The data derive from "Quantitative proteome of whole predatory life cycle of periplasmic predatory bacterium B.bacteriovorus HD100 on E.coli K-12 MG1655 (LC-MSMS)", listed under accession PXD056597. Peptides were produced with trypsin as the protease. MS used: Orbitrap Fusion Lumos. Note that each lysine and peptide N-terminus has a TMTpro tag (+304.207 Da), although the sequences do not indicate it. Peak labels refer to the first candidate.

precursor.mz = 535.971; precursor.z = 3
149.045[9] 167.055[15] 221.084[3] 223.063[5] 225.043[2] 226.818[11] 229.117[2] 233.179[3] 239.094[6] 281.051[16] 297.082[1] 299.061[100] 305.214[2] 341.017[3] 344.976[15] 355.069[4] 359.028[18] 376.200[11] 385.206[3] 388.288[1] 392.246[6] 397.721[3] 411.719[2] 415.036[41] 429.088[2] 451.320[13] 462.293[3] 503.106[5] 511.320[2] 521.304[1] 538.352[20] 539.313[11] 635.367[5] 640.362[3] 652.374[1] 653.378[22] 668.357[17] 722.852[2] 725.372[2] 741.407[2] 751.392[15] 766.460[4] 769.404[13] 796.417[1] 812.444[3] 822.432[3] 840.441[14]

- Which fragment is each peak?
  m/z 653.378: y3
m/z 538.352: y2
m/z 668.357: b3
m/z 751.392: b4-H2O
m/z 840.441: b5
m/z 769.404: b4
m/z 451.320: y1
m/z 539.313: b2
m/z 392.246: b1
m/z 635.367: y3-H2O
m/z 766.460: y4
m/z 822.432: b5-H2O
m/z 812.444: a5
m/z 640.362: a3
m/z 511.320: a2
m/z 305.214: whole tag
m/z 741.407: a4
m/z 521.304: b2-H2O

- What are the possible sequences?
  SFETALDSK (confidence 99%)

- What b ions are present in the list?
  b1, b2, b3, b4 and b5.